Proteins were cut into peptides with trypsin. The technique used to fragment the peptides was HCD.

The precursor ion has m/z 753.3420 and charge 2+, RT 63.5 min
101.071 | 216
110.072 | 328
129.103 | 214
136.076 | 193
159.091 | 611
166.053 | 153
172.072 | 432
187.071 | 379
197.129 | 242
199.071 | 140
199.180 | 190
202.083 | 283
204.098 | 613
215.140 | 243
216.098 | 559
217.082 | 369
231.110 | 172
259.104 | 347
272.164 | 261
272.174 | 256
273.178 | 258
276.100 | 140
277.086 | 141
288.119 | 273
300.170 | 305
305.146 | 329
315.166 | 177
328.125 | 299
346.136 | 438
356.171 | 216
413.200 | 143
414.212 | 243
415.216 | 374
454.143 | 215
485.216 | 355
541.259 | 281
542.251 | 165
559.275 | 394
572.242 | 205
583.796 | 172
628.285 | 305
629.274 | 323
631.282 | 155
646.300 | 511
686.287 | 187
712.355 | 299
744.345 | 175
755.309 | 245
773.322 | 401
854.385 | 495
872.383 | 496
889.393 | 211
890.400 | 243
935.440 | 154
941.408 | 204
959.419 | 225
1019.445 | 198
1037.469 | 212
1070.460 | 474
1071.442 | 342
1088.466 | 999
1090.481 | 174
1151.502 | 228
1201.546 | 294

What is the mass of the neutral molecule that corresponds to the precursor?
Subtract 1.00728 from the m/z and multiply the result by 2: 1504.669 Da.

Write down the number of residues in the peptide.
14 amino acid residues.

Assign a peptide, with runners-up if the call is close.
AFHESNSVSEITNA (prob. 90%)

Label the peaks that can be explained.
110.072 (imm H), 187.071 (y2-NH3), 204.098 (y2), 288.119 (y3-NH3), 305.146 (y3), 356.171 (b3), 485.216 (b4), 572.242 (b5), 686.287 (b6), 744.345 (p-H2O++), 755.309 (b7-H2O), 773.322 (b7), 854.385 (b8-H2O), 872.383 (b8), 941.408 (b9-H2O), 959.419 (b9), 1070.460 (b10-H2O), 1071.442 (b10-NH3), 1088.466 (b10), 1201.546 (b11)

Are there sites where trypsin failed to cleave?
None.

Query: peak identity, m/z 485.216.
The peak at m/z 485.216 is b4: the first 4 residues (AFHE), charge 1+.